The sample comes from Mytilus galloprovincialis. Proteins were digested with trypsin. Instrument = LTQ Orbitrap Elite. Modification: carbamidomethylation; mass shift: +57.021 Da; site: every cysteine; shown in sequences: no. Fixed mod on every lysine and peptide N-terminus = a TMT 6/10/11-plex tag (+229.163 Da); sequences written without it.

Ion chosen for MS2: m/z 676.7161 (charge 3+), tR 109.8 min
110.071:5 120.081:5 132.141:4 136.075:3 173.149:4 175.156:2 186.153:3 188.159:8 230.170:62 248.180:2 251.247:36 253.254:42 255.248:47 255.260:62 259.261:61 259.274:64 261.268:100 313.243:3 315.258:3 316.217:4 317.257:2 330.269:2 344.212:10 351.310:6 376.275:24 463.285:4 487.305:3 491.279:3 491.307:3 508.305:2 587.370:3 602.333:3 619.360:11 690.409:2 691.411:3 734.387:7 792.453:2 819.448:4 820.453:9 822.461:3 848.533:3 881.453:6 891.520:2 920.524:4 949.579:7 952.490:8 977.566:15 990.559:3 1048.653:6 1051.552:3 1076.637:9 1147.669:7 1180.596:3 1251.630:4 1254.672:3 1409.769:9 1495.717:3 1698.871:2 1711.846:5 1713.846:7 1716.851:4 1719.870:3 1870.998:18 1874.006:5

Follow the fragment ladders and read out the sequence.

Since the precursor at m/z 676.7161 has charge 3+, its neutral mass is 2027.126 Da.

Reading the y ions from the C-terminus, with water plus a proton (19.018) as the start:
y1 376.275: +357.257 = K(+229.16)
y2 491.307: +115.032 = D
y3 619.360: +128.053 = Q
y4 734.387: +115.027 = D
y5 881.453: +147.066 = F
y6 952.490: +71.037 = A
y7 1051.552: +99.062 = V
y8 1180.596: +129.044 = E
End of the y ladder to MH+: 847.54 = an unresolved gap

Starting from a proton (1.007), the b series reads from the N-terminus:
b1 344.212: +343.205 = N with the terminal +229.16
b2 491.279: +147.067 = F
b3 848.533: +357.254 = K(+229.16)
b4 977.566: +129.033 = E
b5 1076.637: +99.071 = V
b6 1147.669: +71.032 = A
b8 1409.769: +262.100 = a gap (could be D + F, or M + M, in either order)
Mass difference, last b ion to MH+ minus H2O: 600.35 = an unresolved gap

The match is NFKEVAFDQDK (calculated mass 2027.130 Da).

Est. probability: 0.99
Fragment matches: 230.170 (intact tag); 376.275 (y1); 977.566 (b4); 619.360 (y3); 344.212 (b1); 1409.769 (b8); 1076.637 (b5); 952.490 (y6); 949.579 (a4); 734.387 (y4); 1147.669 (b6); 881.453 (y5); 1048.653 (a5); 120.081 (F immonium); 316.217 (a1); 463.285 (a2); 602.333 (y3-17); 491.307 (y2); 1051.552 (y7); 491.279 (b2); 1180.596 (y8); 848.533 (b3)